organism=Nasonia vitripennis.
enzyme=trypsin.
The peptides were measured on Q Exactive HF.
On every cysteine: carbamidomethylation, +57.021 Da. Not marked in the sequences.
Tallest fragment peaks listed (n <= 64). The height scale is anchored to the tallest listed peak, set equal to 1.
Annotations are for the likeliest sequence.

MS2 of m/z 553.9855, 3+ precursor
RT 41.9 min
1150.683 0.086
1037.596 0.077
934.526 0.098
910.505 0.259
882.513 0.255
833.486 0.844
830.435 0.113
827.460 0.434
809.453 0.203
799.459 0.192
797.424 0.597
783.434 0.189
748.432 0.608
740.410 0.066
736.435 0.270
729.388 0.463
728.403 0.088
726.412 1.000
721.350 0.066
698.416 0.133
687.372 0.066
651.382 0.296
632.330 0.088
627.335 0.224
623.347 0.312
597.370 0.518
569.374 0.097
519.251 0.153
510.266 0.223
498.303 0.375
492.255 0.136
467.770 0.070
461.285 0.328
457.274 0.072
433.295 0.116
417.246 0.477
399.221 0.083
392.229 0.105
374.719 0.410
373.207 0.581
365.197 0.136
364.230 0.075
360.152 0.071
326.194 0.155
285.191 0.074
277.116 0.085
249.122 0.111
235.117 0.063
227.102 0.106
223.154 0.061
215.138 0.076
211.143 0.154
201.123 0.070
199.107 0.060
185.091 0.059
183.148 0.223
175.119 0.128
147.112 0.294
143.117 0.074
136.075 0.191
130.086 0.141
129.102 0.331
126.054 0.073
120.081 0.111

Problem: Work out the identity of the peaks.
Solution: 147.112 [y1], 373.207 [y3], 510.266 [y4], 623.347 [y5], 736.435 [y6], 833.486 [y7], 417.246 [y7++], 934.526 [y8], 467.770 [y8++], 498.303 [b4], 597.370 [b5], 726.412 [b6], 827.460 [b7], 1037.596 [b9], 1150.683 [b10], 129.102 [y1-H2O], 130.086 [y1-NH3], 492.255 [y4-H2O], 687.372 [y12-NH3++], 809.453 [b7-H2O], 569.374 [a5], 698.416 [a6], 183.148 [internal PL-CO], 199.107 [internal TP], 211.143 [internal PL], 227.102 [internal PE], 235.117 [internal HP], 461.285 [internal PLLH]

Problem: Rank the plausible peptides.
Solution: LREVVETPLLHPEK (confidence 0.99)
Likely co-fragmented peptide: QRPSTGIGLPPPPGGVK/3 at m/z 553.32, with 457.274 [y5], 651.382 [y7], 748.432 [y8], 797.424 [b8], 910.505 [b9]